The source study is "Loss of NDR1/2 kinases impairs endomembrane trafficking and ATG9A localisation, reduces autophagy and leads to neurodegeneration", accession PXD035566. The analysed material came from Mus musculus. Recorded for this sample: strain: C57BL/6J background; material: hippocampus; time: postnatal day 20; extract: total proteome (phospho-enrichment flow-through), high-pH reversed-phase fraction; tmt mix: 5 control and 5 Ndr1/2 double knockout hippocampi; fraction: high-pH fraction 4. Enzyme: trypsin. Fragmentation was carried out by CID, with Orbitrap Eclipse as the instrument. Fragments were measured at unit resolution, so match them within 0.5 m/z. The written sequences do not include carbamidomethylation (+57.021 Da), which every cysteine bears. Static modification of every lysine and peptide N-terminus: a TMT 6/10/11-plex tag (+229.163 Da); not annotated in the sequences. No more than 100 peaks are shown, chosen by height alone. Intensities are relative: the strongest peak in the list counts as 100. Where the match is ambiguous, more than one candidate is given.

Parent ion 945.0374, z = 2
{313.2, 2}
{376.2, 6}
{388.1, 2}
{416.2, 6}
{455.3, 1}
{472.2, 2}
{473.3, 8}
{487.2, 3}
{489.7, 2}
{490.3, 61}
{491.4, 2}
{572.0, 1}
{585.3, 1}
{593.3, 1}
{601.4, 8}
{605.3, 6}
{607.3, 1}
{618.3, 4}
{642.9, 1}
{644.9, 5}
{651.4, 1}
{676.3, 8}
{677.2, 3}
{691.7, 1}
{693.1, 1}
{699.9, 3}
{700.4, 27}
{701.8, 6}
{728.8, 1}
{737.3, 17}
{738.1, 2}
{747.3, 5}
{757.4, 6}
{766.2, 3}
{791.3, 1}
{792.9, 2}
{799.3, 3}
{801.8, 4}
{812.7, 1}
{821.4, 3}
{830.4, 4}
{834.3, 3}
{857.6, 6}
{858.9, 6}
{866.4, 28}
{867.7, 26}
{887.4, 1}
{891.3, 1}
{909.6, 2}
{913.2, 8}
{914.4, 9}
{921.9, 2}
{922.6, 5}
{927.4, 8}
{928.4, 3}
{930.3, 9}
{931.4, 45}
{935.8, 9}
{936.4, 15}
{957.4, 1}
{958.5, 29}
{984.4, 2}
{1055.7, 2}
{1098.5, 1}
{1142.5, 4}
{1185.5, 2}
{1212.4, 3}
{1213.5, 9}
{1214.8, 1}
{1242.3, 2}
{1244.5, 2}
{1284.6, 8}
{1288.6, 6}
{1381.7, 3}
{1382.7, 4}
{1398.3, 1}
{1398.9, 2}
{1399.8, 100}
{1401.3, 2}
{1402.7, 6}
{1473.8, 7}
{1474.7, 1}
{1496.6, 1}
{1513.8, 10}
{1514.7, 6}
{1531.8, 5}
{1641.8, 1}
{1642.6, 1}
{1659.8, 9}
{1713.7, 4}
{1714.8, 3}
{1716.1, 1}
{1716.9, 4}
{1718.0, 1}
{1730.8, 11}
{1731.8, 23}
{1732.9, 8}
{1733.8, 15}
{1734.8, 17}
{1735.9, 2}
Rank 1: GEANKPSAADNK
Match probability: 0.99
Mods: only the fixed ones; Mass error: -1.1 ppm; Matched intensity: 58%; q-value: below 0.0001; Species: Mus musculus; Neutral mass: 1888.060 Da; Residues the ladder does not order: G1-E2
Annotated peaks:
- b10, 1399.8
- y2, 490.3
- y7, 931.4
- b5, 958.5
- b10^2, 700.4
- y10^2, 737.3
- b11, 1513.8
- b8, 1213.5
- y7-17, 914.4
- parent-18^2, 935.8
- y2-17, 473.3
- b4, 601.4
- b9, 1284.6
- y4, 676.3
- y10, 1473.8
- b2, 416.2
- y1, 376.2
- y9, 1402.7
- y3, 605.3
- y8, 1288.6
- b11 M+1, 1514.7
- y8^2, 644.9
- y5, 747.3
- b10-17, 1382.7
- b7, 1142.5
- y4 M+1, 677.2
- y6, 834.3
- b10-18, 1381.7
- b3, 487.2
- y2 M+1, 491.4
- y11-18^2, 792.9
- y10 M+1, 1474.7